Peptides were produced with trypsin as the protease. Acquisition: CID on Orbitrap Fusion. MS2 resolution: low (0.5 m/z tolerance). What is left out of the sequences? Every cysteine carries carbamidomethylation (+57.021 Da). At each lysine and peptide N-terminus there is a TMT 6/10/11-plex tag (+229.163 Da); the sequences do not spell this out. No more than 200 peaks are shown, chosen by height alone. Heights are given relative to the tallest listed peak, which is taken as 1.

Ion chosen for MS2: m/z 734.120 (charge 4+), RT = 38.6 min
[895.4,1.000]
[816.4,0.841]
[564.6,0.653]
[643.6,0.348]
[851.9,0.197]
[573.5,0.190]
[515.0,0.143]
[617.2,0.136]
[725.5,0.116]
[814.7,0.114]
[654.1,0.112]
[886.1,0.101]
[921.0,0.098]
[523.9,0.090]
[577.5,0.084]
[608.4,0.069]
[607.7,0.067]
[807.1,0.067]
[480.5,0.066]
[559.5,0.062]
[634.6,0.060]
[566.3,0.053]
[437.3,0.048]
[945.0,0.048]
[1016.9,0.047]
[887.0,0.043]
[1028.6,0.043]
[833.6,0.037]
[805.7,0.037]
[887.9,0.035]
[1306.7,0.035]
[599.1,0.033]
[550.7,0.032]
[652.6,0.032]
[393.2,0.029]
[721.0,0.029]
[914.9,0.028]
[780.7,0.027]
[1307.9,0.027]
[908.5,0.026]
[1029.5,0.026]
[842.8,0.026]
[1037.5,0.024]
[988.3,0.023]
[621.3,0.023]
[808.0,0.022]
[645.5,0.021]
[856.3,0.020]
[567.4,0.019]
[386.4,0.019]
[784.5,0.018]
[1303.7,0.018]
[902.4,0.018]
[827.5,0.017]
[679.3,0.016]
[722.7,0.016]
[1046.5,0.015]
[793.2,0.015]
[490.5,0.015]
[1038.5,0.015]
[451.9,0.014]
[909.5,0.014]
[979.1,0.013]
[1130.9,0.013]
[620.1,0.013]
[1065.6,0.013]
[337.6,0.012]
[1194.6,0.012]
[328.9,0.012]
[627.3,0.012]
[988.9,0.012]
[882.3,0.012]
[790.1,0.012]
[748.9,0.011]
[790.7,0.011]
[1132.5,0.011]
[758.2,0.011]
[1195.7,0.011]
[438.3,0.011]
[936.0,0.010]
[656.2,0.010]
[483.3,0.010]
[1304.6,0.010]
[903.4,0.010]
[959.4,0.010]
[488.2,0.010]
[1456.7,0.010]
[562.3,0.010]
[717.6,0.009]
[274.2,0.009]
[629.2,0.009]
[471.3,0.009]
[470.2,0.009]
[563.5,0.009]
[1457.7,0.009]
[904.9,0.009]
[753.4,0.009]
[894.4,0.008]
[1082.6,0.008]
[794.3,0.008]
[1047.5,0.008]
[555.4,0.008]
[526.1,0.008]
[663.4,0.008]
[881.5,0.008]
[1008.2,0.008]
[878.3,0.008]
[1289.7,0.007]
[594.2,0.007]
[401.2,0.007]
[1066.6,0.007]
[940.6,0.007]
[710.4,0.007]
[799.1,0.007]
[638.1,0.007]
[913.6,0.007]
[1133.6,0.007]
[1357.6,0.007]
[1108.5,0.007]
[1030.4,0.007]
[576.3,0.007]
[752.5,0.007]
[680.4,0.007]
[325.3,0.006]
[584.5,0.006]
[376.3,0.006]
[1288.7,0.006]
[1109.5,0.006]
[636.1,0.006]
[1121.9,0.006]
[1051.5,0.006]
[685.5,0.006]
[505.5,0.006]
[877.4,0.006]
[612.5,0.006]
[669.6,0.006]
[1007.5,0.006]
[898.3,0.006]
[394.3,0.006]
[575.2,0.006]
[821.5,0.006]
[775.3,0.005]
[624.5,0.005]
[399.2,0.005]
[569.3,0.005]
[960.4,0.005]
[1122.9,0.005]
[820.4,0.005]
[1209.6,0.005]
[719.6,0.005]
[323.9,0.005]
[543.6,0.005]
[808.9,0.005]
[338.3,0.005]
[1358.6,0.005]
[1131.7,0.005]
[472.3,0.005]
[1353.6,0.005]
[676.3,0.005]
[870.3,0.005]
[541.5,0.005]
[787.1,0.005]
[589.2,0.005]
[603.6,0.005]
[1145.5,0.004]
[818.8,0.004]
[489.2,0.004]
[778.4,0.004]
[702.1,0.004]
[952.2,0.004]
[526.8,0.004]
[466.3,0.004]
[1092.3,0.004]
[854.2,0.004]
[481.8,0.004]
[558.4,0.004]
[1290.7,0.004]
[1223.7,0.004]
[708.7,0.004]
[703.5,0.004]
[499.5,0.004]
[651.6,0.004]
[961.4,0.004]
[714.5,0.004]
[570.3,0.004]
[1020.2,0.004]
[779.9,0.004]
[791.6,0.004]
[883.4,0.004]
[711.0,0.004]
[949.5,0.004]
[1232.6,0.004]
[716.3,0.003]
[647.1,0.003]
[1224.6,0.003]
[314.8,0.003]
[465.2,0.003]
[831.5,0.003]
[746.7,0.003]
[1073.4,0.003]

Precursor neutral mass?
Mass (neutral) 2932.451 Da, computed as (m/z − 1.00728) × 4.

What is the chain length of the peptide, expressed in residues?
25 residues in total.

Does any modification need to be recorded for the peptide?
No, none to report.

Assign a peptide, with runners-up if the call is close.
1) YPSPPMGSVSAPNLPTAEDNLEYVR [0.99]

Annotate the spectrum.
b1 393.2; b1 iso1 394.3; y3 437.3; y3 iso1 438.3; b8 2+ 523.9; y4 566.3; y4 iso1 567.4; b9 2+ 573.5; b3 577.5; b10 2+ 617.2; y11 2+ 654.1; b14-H2O 2+ 805.7; y14-H2O 2+ 807.1; b14 2+ 814.7; y14 2+ 816.4; y15 2+ 851.9; y16-H2O 2+ 886.1; y16 2+ 895.4; y7 908.5; y7 iso1 909.5; y18 2+ 988.3; b8-H2O 1028.6; b8-H2O iso1 1029.5; y8 1037.5; y8 iso1 1038.5; y11 1306.7

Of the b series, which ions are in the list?
b1, b3, b8, b9, b10 and b14.

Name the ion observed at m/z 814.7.
Identity of m/z 814.7: b14 2+ - the first 14 residues (YPSPPMGSVSAPNL), charge 2+.